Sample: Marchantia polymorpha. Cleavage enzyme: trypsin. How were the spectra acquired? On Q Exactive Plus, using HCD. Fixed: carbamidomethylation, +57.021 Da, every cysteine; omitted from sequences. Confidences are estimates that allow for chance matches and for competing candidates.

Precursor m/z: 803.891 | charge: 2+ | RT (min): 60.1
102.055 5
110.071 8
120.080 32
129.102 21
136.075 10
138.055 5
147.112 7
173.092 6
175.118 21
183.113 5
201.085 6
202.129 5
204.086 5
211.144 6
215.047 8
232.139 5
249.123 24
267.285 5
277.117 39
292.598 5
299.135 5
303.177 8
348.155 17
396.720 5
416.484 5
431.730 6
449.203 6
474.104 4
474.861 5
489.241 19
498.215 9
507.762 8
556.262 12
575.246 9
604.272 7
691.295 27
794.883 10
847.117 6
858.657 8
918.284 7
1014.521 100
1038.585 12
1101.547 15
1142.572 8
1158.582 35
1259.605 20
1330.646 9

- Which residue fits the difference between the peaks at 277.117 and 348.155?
  The gap is 71.038, which matches alanine (A), residue mass 71.037.

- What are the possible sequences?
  {"FEATGSPIISDGEQR": "firm"}

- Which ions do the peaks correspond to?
  175.118 → y1
303.177 → y2
489.241 → y4
604.272 → y5
691.295 → y6
1014.521 → y9
507.762 → y9²⁺
1101.547 → y10
1158.582 → y11
1259.605 → y12
1330.646 → y13
277.117 → b2
348.155 → b3
449.203 → b4
575.246 → b6-H2O
249.123 → a2
794.883 → precursor-H2O²⁺
173.092 → internal-AT
201.085 → internal-EA
211.144 → internal-PI
102.055 → imm(E)
120.080 → imm(F)

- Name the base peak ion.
  Ion: y9. m/z: 1014.521. Corresponds to the last 9 residues (PIISDGEQR), charge 1+.

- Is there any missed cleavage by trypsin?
  It has none.

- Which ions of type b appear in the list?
  b2, b3 and b4.

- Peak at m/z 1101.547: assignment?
  What appears at m/z 1101.547 is y10, namely the last 10 residues (SPIISDGEQR), charge 1+.